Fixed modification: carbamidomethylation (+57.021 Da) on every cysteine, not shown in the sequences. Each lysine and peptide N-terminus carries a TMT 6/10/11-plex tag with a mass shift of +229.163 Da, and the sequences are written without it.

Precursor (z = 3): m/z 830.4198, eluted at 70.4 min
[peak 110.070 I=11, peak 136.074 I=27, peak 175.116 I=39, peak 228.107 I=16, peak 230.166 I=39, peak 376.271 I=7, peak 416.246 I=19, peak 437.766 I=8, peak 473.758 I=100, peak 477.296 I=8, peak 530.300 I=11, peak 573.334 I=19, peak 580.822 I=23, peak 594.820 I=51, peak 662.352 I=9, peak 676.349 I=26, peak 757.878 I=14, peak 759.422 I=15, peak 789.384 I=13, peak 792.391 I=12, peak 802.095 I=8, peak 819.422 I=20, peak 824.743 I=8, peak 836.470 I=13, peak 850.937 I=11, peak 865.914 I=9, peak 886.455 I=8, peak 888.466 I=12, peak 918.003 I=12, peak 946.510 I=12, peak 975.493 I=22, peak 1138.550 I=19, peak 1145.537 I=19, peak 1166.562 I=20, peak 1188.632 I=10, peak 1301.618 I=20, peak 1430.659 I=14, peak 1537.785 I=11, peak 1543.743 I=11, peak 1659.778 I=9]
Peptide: EKN[Deamidated]DIEYYSETQELLR
ID confidence: 0.95
Competing matches: -
Modified residues: deamidation on N3
Molecular formula: C104[13C]8H175N23[15N]2O38
Error: -14.6 ppm
Matched intensity: 67%
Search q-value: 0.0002
Observed mass: 2488.238 Da
Order not shown by the fragments: E1-N3, T11-L15
Interpreted peaks: y1 +R = 175.116; y6 = 759.422; y7 +E = 888.466; y8 +S = 975.493; y9 +Y = 1138.550; y10 +Y = 1301.618; y11 +E = 1430.659; y12 +I = 1543.743; b3++ +EKN[Deamidated] = 416.246; b4 +D = 946.510; b4++ = 473.758; b5++ +I = 530.300; b6 +E = 1188.632; b6++ = 594.820; b7++ +Y = 676.349; b8++ +Y = 757.878; b10++ +SE = 865.914; b9-H2O++ = 792.391; p-NH3+++ = 824.743; Y immonium = 136.074; whole tag = 230.166

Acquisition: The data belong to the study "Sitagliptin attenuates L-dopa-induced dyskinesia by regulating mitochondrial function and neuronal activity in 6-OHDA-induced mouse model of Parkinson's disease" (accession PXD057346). This sample is of Mus musculus origin. Proteolytic enzyme: trypsin. The measurements used Orbitrap Exploris 240 as the mass spectrometer and HCD for fragmentation.